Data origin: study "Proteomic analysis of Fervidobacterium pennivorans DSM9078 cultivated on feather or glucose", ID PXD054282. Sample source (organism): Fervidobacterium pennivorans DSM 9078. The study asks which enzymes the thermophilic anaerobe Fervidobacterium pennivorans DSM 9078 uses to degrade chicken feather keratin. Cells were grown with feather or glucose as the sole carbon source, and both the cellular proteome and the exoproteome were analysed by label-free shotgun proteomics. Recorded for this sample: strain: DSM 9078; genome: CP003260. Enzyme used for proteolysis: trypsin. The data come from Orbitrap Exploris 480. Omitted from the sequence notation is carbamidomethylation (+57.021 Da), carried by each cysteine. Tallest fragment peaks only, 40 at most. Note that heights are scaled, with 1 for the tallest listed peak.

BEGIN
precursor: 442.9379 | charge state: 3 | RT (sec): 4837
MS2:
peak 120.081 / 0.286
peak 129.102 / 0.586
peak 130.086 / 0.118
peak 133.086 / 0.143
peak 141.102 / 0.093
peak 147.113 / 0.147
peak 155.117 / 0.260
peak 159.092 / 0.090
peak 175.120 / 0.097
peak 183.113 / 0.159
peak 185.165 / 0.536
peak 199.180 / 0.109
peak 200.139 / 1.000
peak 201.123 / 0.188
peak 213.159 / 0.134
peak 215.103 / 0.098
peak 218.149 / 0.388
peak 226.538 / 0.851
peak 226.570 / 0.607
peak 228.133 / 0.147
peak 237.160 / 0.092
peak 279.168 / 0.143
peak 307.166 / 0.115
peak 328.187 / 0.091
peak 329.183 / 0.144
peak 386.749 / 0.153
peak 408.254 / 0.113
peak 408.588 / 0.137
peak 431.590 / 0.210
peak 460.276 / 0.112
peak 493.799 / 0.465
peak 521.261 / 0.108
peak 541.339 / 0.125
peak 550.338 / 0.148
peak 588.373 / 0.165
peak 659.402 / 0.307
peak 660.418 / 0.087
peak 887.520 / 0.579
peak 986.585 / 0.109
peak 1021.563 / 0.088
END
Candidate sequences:
  NLLVDLAKLEAK [0.50]
  NLLVDIAKLEAK [0.50]
Precursor neutral mass: 1325.792 Da
Annotation (best match):
147.113 → y1
218.149 → y2
460.276 → y4
588.373 → y5
659.402 → y6
386.749 → y7^2+
887.520 → y8
986.585 → y9
493.799 → y9^2+
550.338 → y10^2+
228.133 → b2
129.102 → y1-18
130.086 → y1-17
201.123 → y2-17
329.183 → y3-18
541.339 → y10-18^2+
200.139 → a2
185.165 → internal LV-28
213.159 → internal LV
215.103 → internal VD
328.187 → internal LVD